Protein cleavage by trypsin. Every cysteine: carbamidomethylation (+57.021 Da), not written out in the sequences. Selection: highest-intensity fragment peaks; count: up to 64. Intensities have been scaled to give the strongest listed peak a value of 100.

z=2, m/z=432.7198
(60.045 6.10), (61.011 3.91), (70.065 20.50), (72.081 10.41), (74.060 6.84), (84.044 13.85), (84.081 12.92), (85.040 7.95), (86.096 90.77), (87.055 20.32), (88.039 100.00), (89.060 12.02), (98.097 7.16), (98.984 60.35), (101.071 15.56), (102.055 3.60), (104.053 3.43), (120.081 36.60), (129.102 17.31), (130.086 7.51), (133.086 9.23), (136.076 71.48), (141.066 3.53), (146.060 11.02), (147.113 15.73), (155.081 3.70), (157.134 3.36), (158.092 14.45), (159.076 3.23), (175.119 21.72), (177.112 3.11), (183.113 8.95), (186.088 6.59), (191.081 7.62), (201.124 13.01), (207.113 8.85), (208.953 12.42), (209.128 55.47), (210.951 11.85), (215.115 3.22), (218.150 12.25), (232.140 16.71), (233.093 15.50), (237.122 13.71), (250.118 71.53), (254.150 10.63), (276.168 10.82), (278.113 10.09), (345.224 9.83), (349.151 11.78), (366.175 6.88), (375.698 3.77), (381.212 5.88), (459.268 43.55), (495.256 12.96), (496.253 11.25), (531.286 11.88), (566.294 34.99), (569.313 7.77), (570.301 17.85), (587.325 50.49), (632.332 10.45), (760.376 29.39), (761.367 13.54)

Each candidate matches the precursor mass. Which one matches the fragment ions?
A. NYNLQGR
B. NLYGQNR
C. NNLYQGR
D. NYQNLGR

D

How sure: 0.99
Peak labels: 175.119 (y1 +R) | 232.140 (y2 +G) | 345.224 (y3 +L) | 459.268 (y4 +N) | 587.325 (y5 +Q) | 375.698 (y6 2+ +Y) | 278.113 (b2 +NY) | 158.092 (y1-NH3) | 215.115 (y2-NH3) | 570.301 (y5-NH3) | 87.055 (a1) | 250.118 (a2) | 84.044 (Imm-Q-NH3) | 86.096 (Imm-L/I) | 101.071 (Imm-Q) | 136.076 (Imm-Y)